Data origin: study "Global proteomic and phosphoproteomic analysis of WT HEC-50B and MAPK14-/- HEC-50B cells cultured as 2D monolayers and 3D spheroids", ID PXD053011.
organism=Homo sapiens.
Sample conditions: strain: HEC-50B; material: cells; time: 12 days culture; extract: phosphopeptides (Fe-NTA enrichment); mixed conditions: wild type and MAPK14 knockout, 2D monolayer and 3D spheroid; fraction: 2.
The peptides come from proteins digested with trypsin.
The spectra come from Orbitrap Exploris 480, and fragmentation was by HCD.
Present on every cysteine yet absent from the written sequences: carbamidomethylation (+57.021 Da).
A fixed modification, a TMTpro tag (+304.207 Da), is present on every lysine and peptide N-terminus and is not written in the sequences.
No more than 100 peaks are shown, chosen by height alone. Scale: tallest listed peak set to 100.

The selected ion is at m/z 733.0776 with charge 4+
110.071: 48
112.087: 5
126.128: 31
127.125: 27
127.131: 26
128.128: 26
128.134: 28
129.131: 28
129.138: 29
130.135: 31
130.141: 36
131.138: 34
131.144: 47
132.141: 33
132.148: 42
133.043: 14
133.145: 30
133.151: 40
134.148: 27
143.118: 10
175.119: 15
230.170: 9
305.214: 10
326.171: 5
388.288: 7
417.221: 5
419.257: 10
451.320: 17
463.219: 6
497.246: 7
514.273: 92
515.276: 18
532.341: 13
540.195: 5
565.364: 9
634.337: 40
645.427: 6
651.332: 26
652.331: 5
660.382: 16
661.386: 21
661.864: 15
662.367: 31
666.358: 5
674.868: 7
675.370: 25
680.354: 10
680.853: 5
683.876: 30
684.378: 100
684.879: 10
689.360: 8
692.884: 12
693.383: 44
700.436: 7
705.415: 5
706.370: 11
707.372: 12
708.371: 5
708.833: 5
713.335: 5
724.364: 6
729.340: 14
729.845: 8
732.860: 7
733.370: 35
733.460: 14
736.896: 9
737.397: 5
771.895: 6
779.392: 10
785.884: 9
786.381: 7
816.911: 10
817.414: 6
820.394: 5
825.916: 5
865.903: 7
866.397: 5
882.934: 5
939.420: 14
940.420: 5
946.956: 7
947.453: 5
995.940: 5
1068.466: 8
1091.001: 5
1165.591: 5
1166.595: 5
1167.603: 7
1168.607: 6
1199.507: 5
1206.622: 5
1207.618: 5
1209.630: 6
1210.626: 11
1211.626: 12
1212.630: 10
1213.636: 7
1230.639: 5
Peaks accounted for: 514.27: y(4), 110.07: Imm-H, 131.14: reporter ion, 132.15: reporter ion, 133.15: reporter ion, 130.14: reporter ion, 131.14: reporter ion, 132.14: reporter ion, 126.13: reporter ion, 130.14: reporter ion, 133.15: reporter ion, 129.14: reporter ion, 128.13: reporter ion, 129.13: reporter ion, 127.13: reporter ion, 134.15: reporter ion, 127.13: reporter ion, 128.13: reporter ion, 651.33: y(5), 515.28: y(4) 13C, 175.12: y(1), 133.04: Imm-C(cam), 729.34: b(9)^2, 939.42: y(7), 532.34: b(2), 680.35: b(9)-98^2, 816.91: b(11)-98^2, 305.21: whole tag, 419.26: b(1), 779.39: y(6), 785.88: b(10)^2, 736.90: b(10)-98^2, 729.85: b(9)^2 13C, 1068.47: y(8), 497.25: y(4)-17, 865.90: b(11)^2, 946.96: b(13)-98^2, 786.38: b(10)^2 13C, 645.43: b(3), 817.41: b(11)-98^2 13C, 940.42: y(7) 13C, 947.45: b(13)-98^2 13C, 417.22: y(3), 326.17: y(5)^2, 866.40: b(11)^2 13C, 1091.00: b(15)-98^2, 112.09: Imm-R-17, 995.94: b(13)^2, 737.40: b(10)-98^2 13C, 652.33: y(5) 13C, 1199.51: y(9), 680.85: b(9)-98^2 13C
Top candidate: NILACRS[Phospho]EELCMECQHPNQR
ID confidence: 99%
Precursor error: -0.4 ppm
Matched intensity: 60%
Backbone bonds with an ion: 13 of 19
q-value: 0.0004
Protein: Tumor necrosis factor alpha-induced protein 3 (TNFAIP3, P21580)
Residues: 723-742
Organism: Homo sapiens
Measured neutral mass: 2928.281 Da
Order not fixed by the main ion series: A4-E9, N18-Q19